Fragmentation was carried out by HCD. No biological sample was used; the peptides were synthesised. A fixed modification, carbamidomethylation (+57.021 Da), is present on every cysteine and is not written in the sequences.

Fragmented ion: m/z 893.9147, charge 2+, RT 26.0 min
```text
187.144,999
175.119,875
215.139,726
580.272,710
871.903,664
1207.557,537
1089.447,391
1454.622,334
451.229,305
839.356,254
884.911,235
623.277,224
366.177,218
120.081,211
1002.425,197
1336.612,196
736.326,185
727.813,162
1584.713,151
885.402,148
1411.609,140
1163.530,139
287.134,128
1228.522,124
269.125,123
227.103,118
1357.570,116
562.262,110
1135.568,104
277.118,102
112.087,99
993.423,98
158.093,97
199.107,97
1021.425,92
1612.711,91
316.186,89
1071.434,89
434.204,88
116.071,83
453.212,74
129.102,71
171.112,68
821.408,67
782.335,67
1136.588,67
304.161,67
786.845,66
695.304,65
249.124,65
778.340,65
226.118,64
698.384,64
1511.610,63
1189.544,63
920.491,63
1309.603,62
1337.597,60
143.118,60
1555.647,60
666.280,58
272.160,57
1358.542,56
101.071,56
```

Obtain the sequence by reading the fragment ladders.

The uncharged mass of the precursor at m/z 893.9147 (2+) is 1785.815 Da.

y series, C-terminal residue first, counted from water plus a proton (19.018):
y1 175.119: +156.101 = R
y2 304.161: +129.042 = E
y3 451.229: +147.068 = F
y4 580.272: +129.043 = E
y5 695.304: +115.032 = D
y6 782.335: +87.031 = S
y7 839.356: +57.021 = G
y8 1002.425: +163.069 = Y
y9 1089.447: +87.022 = S
Step from the last y ion to MH+: 697.38 = a gap (residues unknown)

b fragments, read from the N-terminus, starting with one proton (1.007):
b2 215.139: +214.132 = a gap that could be L/I + T
b3 316.186: +101.047 = T
b? 698.384: +382.198 = a gap (residues unknown)
b? 1207.557: +509.173 = a gap (residues unknown)
b? 1336.612: +129.055 = E
b? 1612.711: +276.099 = a gap that could be E + F
MH+ - H2O - last b ion: 156.10 = R

Result: [214.132]T[382.198]SYGSDEFER, incomplete where a mass is shown.

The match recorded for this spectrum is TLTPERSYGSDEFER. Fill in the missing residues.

- TL: calculated 214.132, observed 214.132
- PER: calculated 382.196, observed 382.198
The whole peptide comes to 1785.817 Da, against 1785.815 measured.

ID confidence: firm, 99%
Peak assignments: 112.087 = immonium R-NH3; 120.081 = immonium F; 158.093 = y1-NH3; 171.112 = internal-TP-CO; 175.119 = y1; 187.144 = a2; 199.107 = internal-TP; 215.139 = b2; 227.103 = internal-PE; 249.124 = internal-EF-CO; 277.118 = internal-EF; 287.134 = y2-NH3; 304.161 = y2; 316.186 = b3; 434.204 = y3-NH3; 451.229 = y3; 562.262 = y4-H2O; 580.272 = y4; 623.277 = y10++; 695.304 = y5; 698.384 = b6; 727.813 = y12-NH3++; 736.326 = y12++; 778.340 = y13-NH3++; 782.335 = y6; 786.845 = y13++; 839.356 = y7; 884.911 = precursor-H2O++; 885.402 = precursor-NH3++; 1002.425 = y8; 1071.434 = y9-H2O; 1089.447 = y9; 1189.544 = b11-H2O; 1207.557 = b11; 1228.522 = y10-NH3; 1336.612 = b12; 1357.570 = y11-NH3; 1454.622 = y12-NH3; 1584.713 = a14; 1612.711 = b14